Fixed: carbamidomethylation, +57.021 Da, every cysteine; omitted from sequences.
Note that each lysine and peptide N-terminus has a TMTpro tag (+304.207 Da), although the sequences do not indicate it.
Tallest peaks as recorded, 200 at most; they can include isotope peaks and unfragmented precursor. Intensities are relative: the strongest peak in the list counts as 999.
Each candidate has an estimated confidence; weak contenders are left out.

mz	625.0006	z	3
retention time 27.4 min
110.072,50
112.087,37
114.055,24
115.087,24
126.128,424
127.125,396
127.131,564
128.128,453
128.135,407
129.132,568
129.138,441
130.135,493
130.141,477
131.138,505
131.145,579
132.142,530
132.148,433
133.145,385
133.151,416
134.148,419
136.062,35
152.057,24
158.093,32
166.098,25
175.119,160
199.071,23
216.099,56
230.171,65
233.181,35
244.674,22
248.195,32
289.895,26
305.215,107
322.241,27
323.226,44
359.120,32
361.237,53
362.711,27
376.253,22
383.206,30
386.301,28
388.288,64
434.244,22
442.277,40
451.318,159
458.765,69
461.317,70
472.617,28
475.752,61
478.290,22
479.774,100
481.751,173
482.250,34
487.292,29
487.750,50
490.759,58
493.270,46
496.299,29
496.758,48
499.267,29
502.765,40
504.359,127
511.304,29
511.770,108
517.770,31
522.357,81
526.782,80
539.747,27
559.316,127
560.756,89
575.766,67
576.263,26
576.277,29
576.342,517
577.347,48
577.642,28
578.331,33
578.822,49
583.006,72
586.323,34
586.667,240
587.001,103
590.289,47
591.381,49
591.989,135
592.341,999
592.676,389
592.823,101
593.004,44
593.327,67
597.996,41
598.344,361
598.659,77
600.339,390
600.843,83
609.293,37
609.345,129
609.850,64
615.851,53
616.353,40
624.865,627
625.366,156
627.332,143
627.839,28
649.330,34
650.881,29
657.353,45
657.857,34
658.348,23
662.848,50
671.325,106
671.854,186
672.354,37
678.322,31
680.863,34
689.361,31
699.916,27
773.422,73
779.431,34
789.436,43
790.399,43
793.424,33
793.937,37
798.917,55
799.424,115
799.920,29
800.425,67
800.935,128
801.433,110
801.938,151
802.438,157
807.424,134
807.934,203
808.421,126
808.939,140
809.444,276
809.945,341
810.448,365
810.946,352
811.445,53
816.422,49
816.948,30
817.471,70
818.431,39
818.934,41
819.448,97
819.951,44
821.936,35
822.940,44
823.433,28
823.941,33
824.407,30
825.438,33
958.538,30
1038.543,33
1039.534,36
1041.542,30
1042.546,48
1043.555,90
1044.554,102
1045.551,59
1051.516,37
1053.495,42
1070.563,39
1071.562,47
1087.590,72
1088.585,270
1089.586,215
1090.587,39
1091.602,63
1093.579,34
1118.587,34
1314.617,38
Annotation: 451.318 is y1 +K, 522.357 is y2 +A, 689.361 is y3 +S(+79.97), 1071.562 is y6 +RPE, 649.330 is y8²⁺ +PE, 461.317 is b1 +R, 576.342 is b2 +D, 958.538 is b5 +PER, 479.774 is b5²⁺, 592.823 is b7²⁺ +PE, 591.381 is y3-H3PO4, 817.471 is y5-H3PO4, 487.292 is y6-H3PO4²⁺, 600.339 is y8-H3PO4²⁺, 559.316 is b2-NH3, 627.332 is b8-H3PO4²⁺, 662.848 is b9-H3PO4²⁺, 592.341 is precursor-H3PO4³⁺, 383.206 is internal-PER, 112.087 is Imm-R-NH3, 305.215 is intact tag, 126.128 is tag reporter, 127.125 is tag reporter, 127.131 is tag reporter, 128.128 is tag reporter, 128.135 is tag reporter, 129.132 is tag reporter, 129.138 is tag reporter, 130.135 is tag reporter, 130.141 is tag reporter, 131.138 is tag reporter, 131.145 is tag reporter, 132.142 is tag reporter, 132.148 is tag reporter, 133.145 is tag reporter, 133.151 is tag reporter, 134.148 is tag reporter, 577.347 is b2 isotope, 592.676 is precursor-H3PO4³⁺ isotope, 593.327 is b7²⁺ isotope, 600.843 is y8-H3PO4²⁺ isotope, 627.839 is b8-H3PO4²⁺ isotope
Suggested sequence: RDPERPES(+79.97)AK
Confidence: 0.99
PTMs: phosphorylation on S8; Theoretical neutral mass: 1871.9752 Da; Bonds covered: 7 of 9; Organism: Homo sapiens; Neutral mass: 1871.980 Da; Stretches of unproven order: P3-E4, P6-E7

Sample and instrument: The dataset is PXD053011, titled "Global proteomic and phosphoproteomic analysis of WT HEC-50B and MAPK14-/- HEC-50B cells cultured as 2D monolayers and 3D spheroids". The origin of the sample is Homo sapiens. Digestion enzyme: trypsin. Data were collected with HCD fragmentation on Orbitrap Exploris 480.